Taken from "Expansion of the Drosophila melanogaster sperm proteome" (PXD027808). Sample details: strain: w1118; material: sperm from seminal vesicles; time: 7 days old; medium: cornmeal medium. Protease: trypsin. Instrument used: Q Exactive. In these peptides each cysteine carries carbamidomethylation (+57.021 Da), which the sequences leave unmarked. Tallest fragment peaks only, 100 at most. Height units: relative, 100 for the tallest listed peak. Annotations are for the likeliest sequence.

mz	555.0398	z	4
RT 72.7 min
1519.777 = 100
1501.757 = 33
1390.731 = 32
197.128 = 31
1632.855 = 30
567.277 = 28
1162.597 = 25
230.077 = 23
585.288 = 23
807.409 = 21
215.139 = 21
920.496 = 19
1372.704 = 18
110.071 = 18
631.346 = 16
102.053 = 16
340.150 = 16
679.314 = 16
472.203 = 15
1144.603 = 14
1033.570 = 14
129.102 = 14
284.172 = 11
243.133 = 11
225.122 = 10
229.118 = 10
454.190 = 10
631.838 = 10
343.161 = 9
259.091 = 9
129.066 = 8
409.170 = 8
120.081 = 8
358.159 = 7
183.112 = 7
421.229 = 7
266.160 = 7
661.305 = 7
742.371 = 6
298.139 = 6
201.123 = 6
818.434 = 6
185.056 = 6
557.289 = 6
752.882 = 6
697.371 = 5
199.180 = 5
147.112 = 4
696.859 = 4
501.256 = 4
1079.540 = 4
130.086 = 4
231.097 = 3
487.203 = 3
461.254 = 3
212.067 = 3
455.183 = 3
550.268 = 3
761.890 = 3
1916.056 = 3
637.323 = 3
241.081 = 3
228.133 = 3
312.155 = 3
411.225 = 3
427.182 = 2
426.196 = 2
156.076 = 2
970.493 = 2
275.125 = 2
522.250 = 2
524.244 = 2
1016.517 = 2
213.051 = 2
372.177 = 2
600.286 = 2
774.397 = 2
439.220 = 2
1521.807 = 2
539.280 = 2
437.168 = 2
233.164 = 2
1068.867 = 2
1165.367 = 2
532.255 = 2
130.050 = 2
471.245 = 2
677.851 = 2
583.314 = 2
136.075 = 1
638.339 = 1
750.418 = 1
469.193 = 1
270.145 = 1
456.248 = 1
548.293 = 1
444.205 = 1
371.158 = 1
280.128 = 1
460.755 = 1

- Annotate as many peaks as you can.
  102.05 [a1], 110.07 [H immonium], 129.10 [y1-18], 130.09 [y1-17], 147.11 [y1], 201.12 [int. ID-28], 215.14 [a2], 225.12 [b2-18], 228.13 [int. NL], 229.12 [int. ID], 230.08 [int. DN], 231.10 [int. EE-28], 241.08 [int. EE-18], 243.13 [b2], 259.09 [int. EE], 266.16 [y2-18], 275.13 [int. HH], 284.17 [y2], 340.15 [b3-18], 343.16 [int. IDN], 358.16 [b3], 372.18 [int. LEE], 421.23 [y3], 444.21 [a4], 454.19 [b4-18], 456.25 [int. IDNL], 460.76 [y7^2], 471.25 [int. LEEV], 472.20 [b4], 487.20 [int. EEVE], 524.24 [int. KEEH], 532.26 [y4-18], 550.27 [y4], 557.29 [a5], 567.28 [b5-18], 585.29 [b5], 631.35 [y10^2], 661.31 [y5-18], 679.31 [y5], 807.41 [y6], 920.50 [y7], 1033.57 [y8], 1144.60 [y9-18], 1390.73 [y11], 1501.76 [y12-18], 1519.78 [y12], 1521.81 [b13-17], 1632.86 [y13]

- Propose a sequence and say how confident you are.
  EIDNLLEEVEILKEEHHK, 0.99

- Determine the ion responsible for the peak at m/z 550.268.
  The peak at m/z 550.268 belongs to y4, i.e. the last 4 residues (EHHK), charge 1+.

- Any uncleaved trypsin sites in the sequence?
  The sequence shows 1: after K13.

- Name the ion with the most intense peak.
  m/z 1519.777 is y12: the last 12 residues (EEVEILKEEHHK), charge 1+.